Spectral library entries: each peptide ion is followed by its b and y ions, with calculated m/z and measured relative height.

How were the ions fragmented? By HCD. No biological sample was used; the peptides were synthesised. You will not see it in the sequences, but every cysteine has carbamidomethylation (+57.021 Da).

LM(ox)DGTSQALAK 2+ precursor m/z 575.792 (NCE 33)
147.113 999 y1
218.150 312 y2
261.127 206 b2
331.234 89 y3
376.154 127 b3
519.250 92 y10(2+)
617.362 190 y6
718.409 80 y7
890.458 775 y9
1037.493 83 y10

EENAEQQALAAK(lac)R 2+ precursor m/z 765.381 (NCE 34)
175.119 599 y1
259.092 218 b2
373.135 168 b3
375.235 202 y2
444.173 113 b4
446.272 428 y3
517.309 828 y4
573.215 72 b5
630.393 578 y5
701.274 36 b6
701.430 999 y6
829.489 618 y7
957.548 790 y8
1086.590 558 y9
1157.627 230 y10
1271.670 228 y11

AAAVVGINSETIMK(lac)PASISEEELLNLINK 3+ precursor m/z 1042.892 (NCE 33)
143.081 279 b2
147.113 178 y1
214.119 978 b3
261.156 930 y2
313.187 966 b4
374.240 485 y3
412.255 342 b5
469.277 304 b6
487.324 403 y4
582.361 337 b7
601.367 674 y5
696.404 77 b8
714.451 500 y6
783.436 95 b9
827.535 256 y7
835.454 127 y15(2+)
912.479 125 b10
913.490 48 b18(2+)
935.512 57 y16(2+)
956.578 250 y8
1013.526 231 b11
1085.620 331 y9
1126.610 101 b12
1214.663 241 y10
1257.651 218 b13
1301.695 990 y11
1414.779 272 y12
1457.767 122 b14
1501.811 323 y13
1572.848 116 y14
1669.901 999 y15
1870.017 58 y16

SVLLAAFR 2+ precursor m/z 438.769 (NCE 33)
175.119 327 y1
187.108 538 b2
300.192 156 b3
322.187 50 y2
393.224 159 y3
464.262 810 y4
577.346 735 y5
690.430 999 y6